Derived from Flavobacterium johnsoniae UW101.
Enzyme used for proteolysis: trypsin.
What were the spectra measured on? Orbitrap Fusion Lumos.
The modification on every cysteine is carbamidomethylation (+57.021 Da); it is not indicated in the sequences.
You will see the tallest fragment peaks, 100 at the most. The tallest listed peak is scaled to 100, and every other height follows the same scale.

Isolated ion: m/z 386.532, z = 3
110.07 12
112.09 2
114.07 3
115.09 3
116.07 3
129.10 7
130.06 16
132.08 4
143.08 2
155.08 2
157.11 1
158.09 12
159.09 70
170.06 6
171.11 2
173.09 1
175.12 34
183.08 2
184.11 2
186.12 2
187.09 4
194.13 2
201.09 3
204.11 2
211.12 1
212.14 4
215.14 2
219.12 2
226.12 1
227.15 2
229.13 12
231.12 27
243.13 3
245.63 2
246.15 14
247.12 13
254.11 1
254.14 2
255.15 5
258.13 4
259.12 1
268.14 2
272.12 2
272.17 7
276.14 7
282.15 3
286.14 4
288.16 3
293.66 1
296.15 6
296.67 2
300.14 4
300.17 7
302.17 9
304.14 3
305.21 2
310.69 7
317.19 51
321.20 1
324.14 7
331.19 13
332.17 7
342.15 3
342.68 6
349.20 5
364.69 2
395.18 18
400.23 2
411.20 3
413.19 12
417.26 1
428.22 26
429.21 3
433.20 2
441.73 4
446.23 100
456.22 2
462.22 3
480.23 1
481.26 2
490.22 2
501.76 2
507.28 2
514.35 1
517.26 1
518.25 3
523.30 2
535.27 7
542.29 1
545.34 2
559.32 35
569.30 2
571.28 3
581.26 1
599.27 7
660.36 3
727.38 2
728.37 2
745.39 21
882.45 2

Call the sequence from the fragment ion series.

The 3+ precursor at m/z 386.532 corresponds to a neutral mass of 1156.574 Da.

From a start of water plus a proton (19.018), the y ions read from the C-terminal end:
y1 175.12: +156.10 = R
y2 246.15: +71.03 = A
y3 317.19: +71.04 = A
y4 446.23: +129.04 = E
y5 559.32: +113.09 = L/I
y6 745.39: +186.07 = W
y7 882.45: +137.06 = H
Intact peptide (MH+) less the final y ion: 275.13 = possibly F + Q, or K + M(+15.99) (order not shown)

The b-ion series, read from the N-terminus, with a start of 1.007 (one proton):
b2 276.14: +275.13 = possibly F + Q, or K + M(+15.99) (order not shown)
b3 413.19: +137.05 = H
b4 599.27: +186.08 = W

Reading, N- to C-terminus: (275.13 Da)HWLEAAR (unresolved stretches are given as masses). Mass does not tell L from I, so L stands for either.

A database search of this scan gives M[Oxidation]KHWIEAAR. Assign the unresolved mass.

M[Oxidation]K accounts for the 275.13 gap (calc. 275.130).
Its calculated mass is 1156.581 Da, and the precursor gives 1156.574.

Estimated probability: 99%
Peak identities:
* 175.12 = y1
* 246.15 = y2
* 317.19 = y3
* 446.23 = y4
* 559.32 = y5
* 745.39 = y6
* 882.45 = y7
* 441.73 = y7²⁺
* 276.14 = b2
* 413.19 = b3
* 599.27 = b4
* 300.14 = b4²⁺
* 157.11 = y1-H2O
* 158.09 = y1-NH3
* 229.13 = y2-NH3
* 300.17 = y3-NH3
* 428.22 = y4-H2O
* 429.21 = y4-NH3
* 542.29 = y5-NH3
* 727.38 = y6-H2O
* 728.37 = y6-NH3
* 364.69 = y6-NH3²⁺
* 212.14 = b2-CH4SO
* 258.13 = b2-H2O
* 349.20 = b3-CH4SO
* 395.18 = b3-H2O
* 535.27 = b4-CH4SO
* 581.26 = b4-H2O
* 571.28 = a4
* 115.09 = internal-AA-CO
* 143.08 = internal-AA
* 173.09 = internal-EA-CO
* 183.08 = internal-EA-H2O
* 201.09 = internal-EA
* 215.14 = internal-IE-CO
* 243.13 = internal-IE
* 254.11 = internal-EAA-H2O
* 272.12 = internal-EAA
* 296.15 = internal-HW-CO
* 324.14 = internal-HW
* 110.07 = imm. H
* 112.09 = imm. R-NH3
* 159.09 = imm. W